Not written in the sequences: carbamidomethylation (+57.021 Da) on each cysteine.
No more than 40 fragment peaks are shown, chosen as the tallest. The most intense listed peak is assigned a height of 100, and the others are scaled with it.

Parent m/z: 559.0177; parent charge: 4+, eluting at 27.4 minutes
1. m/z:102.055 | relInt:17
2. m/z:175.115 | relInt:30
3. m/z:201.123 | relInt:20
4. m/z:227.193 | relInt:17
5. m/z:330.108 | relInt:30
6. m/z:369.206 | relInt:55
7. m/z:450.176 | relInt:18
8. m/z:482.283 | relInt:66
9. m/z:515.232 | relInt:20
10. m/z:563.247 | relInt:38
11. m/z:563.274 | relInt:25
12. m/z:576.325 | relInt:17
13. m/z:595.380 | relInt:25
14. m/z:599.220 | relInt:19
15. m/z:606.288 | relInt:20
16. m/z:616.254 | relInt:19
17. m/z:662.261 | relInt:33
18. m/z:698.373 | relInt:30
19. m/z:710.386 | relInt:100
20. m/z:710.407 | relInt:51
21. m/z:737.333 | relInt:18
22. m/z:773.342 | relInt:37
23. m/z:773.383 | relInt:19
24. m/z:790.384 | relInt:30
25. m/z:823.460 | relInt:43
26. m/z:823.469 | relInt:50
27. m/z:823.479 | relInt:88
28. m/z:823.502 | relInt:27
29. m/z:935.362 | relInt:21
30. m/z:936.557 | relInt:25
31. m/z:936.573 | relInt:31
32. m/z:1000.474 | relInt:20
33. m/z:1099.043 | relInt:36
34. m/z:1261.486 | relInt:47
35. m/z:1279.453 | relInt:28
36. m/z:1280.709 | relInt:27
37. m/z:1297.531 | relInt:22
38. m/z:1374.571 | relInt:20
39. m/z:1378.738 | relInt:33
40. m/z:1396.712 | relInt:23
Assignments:
- 369.206: y3 +GHR
- 482.283: y4 +L
- 710.386: y6 +DI
- 823.479: y7 +I
- 936.557: y8 +I
- 576.325: y10++ +NT
- 1280.709: y11 +E
- 698.373: y12++ +D
- 330.108: b3-H2O
- 515.232: b5-H2O
- 662.261: b6-H2O
- 935.362: b9-H2O
- 102.055: a1
Suggested sequence: EAM(+15.99)KGM(+15.99)GTDENTIIDILGHR (confidence 0.90)
Mods: oxidation on M3 and oxidation on M6 | Elemental formula: C91H153N27O34S2 | Calculated monoisotopic mass: 2232.0515 Da | Explained intensity: 41% | From protein: Annexin (T265_08893, A0A074Z7L5) | Protein's organism: Opisthorchis viverrini | Stretches of unproven order: E1-T8, N11-T12, D15-I16, G18-R20

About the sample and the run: The sample was sourced from Opisthorchis viverrini. Recorded for this sample: material: extracellular vesicles pelleting at 15,000 g (microvesicles); extract: EV cargo (luminal) proteins. Protease for the digest: trypsin. For these measurements the instrument was TripleTOF 6600.